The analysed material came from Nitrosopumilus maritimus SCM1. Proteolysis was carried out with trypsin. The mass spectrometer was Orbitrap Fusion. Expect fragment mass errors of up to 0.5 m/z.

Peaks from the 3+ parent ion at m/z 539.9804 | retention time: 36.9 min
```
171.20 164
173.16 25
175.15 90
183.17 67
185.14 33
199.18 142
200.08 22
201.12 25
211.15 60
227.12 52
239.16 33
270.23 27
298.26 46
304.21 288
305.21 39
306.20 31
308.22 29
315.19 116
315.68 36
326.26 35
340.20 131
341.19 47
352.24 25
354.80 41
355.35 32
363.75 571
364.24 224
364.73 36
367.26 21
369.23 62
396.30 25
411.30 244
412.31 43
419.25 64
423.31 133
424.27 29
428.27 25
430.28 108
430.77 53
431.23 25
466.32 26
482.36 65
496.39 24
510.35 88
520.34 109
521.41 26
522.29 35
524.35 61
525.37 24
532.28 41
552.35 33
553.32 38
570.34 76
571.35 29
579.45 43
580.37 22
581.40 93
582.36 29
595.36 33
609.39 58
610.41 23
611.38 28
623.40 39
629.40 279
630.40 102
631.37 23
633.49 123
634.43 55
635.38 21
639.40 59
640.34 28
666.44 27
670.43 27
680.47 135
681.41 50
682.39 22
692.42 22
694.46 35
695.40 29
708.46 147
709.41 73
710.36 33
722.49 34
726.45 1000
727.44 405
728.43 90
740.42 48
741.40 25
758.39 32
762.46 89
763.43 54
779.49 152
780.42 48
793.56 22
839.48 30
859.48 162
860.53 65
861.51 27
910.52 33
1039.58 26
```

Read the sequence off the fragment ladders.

The precursor, m/z 539.9804 with charge state 3+, has neutral mass 1616.919 Da.

The y ions, taken from the C-terminus, build up from water plus a proton (19.018):
y1 175.15: +156.13 = R
y2 304.21: +129.06 = E
y3 419.25: +115.04 = D
y4 532.28: +113.03 = L/I
y5 629.40: +97.12 = P
y6 726.45: +97.05 = P
y7 839.48: +113.03 = L/I
y8 910.52: +71.04 = A
y9 1039.58: +129.06 = E
The last y ion falls 578.35 short of MH+, which corresponds to a stretch of undetermined residues

b ions in order from the N-terminus, measured from a proton (1.007):
b2 199.18: +198.17 = a gap, perhaps P + T, or V + V
b3 298.26: +99.08 = V
b4 369.23: +70.97 = A
b5 466.32: +97.09 = P
b6 579.45: +113.13 = L/I
b7 708.46: +129.01 = E
b8 779.49: +71.03 = A

These steps get as far as [198.17 Da]VAPLEALPPLDER, leaving the gaps open. Mass does not tell L from I, so L stands for either.

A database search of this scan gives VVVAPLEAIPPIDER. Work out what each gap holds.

198.17 Da is VV, whose residues add up to 198.137.
The whole peptide comes to 1616.914 Da, against 1616.919 measured.

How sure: 99%
Fragment ions:
| m/z | ion |
|---|---|
| 171.20 | a2 |
| 175.15 | y1 |
| 199.18 | b2 |
| 270.23 | a3 |
| 298.26 | b3 |
| 304.21 | y2 |
| 315.19 | y5++ |
| 363.75 | y6++ |
| 369.23 | b4 |
| 411.30 | y7-H2O++ |
| 419.25 | y3 |
| 466.32 | b5 |
| 520.34 | y9++ |
| 532.28 | y4 |
| 579.45 | b6 |
| 580.37 | b6 M+1 |
| 611.38 | y5-H2O |
| 629.40 | y5 |
| 630.40 | y5 M+1 |
| 708.46 | b7 |
| 726.45 | y6 |
| 727.44 | y6 M+1 |
| 779.49 | b8 |
| 780.42 | b8 M+1 |
| 839.48 | y7 |
| 910.52 | y8 |
| 1039.58 | y9 |